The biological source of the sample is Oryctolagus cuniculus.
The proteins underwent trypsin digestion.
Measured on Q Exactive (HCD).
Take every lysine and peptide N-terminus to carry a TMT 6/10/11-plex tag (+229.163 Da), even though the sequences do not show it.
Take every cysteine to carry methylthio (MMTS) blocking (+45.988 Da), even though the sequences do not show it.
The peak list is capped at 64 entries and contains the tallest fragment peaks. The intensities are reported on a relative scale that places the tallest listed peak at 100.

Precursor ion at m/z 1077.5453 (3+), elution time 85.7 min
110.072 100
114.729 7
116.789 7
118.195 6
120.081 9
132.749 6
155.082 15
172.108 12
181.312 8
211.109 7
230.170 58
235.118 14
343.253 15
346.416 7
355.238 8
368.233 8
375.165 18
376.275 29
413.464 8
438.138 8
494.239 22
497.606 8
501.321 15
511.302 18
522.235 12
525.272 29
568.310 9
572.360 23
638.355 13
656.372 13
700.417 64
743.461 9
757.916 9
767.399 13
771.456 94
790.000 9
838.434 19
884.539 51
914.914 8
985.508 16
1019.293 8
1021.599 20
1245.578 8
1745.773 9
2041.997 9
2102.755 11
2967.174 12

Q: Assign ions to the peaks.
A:
376.275	y_1
525.272	y_2
638.355	y_3
767.399	y_4
838.434	y_5
985.508	y_6
1245.578	y_8
343.253	b_1
501.321	b_3
572.360	b_4
700.417	b_5
771.456	b_6
884.539	b_7
1021.599	b_8
511.302	b_8 2+
743.461	a_6
155.082	internal PG
235.118	internal HP
375.165	internal PGYG
522.235	internal PGYGF
110.072	imm H
120.081	imm F
230.170	intact tag

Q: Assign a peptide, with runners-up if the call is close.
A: ISAAQAIHPGYGFLSENMEFAELCK
Estimated probability: 99%

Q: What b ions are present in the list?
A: b1, b3, b4, b5, b6, b7 and b8.

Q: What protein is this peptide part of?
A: Methylcrotonoyl-CoA carboxylase subunit alpha, mitochondrial (MCCC1, G1T379), residues 119 to 143.